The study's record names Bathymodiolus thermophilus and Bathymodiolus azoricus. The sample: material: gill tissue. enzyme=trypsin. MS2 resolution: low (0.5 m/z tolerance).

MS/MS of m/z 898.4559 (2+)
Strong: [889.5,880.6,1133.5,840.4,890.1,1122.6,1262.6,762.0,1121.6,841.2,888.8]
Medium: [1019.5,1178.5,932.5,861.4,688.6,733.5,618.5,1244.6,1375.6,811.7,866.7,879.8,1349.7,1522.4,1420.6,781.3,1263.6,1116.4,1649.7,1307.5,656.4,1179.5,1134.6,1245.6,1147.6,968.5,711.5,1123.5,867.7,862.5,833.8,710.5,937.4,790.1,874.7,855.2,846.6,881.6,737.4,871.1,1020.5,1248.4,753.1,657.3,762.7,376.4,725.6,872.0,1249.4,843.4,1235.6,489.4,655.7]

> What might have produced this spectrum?
SSVFLENSAKDEITGAK
Probability correct: 99%
Alternative assignments: none

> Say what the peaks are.
y4: 376.4
y5: 489.4
y6: 618.5
y7: 733.5
y8: 861.4
y9: 932.5
y10: 1019.5
y11: 1133.5
y12: 1262.6
y13: 1375.6
y13++: 688.6
y14++: 762.0
y15++: 811.7
y16++: 855.2
b11: 1178.5
b12: 1307.5
b13: 1420.6
b15++: 790.1
b16: 1649.7
y8-H2O: 843.4
y11-NH3: 1116.4
precursor-H2O++: 889.5
y8 M+1: 862.5
y10 M+1: 1020.5
y11 M+1: 1134.6
b11 M+1: 1179.5
y12 M+1: 1263.6

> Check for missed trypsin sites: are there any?
The enzyme failed to cut after K10, giving a count of 1.

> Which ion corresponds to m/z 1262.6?
m/z 1262.6 = y12; the last 12 residues (ENSAKDEITGAK), charge 1+.

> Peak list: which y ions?
y4, y5, y6, y7, y8, y9, y10, y11, y12, y13, y14, y15 and y16.